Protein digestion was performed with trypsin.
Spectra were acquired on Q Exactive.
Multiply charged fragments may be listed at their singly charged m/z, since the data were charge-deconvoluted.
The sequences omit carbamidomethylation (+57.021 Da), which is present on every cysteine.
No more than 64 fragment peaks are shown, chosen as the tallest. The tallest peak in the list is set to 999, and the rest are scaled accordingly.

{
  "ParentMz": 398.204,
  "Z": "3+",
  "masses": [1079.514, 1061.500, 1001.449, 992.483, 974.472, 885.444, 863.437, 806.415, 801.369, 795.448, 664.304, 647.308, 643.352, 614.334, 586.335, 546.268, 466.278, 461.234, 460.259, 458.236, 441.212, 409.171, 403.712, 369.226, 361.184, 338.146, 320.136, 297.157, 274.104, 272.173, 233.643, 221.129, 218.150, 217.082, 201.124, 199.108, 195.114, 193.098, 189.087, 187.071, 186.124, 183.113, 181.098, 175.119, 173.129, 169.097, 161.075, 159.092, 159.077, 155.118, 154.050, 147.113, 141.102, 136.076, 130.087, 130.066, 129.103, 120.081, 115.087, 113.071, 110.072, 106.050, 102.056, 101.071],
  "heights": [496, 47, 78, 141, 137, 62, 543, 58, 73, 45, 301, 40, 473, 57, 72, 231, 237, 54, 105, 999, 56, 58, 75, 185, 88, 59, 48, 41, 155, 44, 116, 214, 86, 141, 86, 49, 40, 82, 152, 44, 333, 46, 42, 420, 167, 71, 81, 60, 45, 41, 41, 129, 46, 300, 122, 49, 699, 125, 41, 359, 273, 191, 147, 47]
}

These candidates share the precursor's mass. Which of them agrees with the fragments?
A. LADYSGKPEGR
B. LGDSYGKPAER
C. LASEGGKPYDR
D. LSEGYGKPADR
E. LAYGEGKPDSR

Answer: D (LSEGYGKPADR). The b and y ions that match come to 7 for A, 3 for B, 4 for C, 12 for D and 2 for E.

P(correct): 0.99
Marked peaks:
* 175.119 = y1 +R
* 361.184 = y3 +AD
* 181.098 = y3²⁺
* 458.236 = y4 +P
* 586.335 = y5 +K
* 643.352 = y6 +G
* 806.415 = y7 +Y
* 403.712 = y7²⁺
* 863.437 = y8 +G
* 992.483 = y9 +E
* 1079.514 = y10 +S
* 201.124 = b2 +LS
* 441.212 = y4-NH3
* 974.472 = y9-H2O
* 1061.500 = y10-H2O
* 183.113 = b2-H2O
* 885.444 = b9-H2O
* 173.129 = a2
* 141.102 = int PA-CO
* 159.077 = int EG-CO
* 169.097 = int PA
* 186.124 = int GK
* 187.071 = int EG
* 189.087 = int SE-CO
* 217.082 = int SE
* 274.104 = int SEG
* 102.056 = imm. E
* 136.076 = imm. Y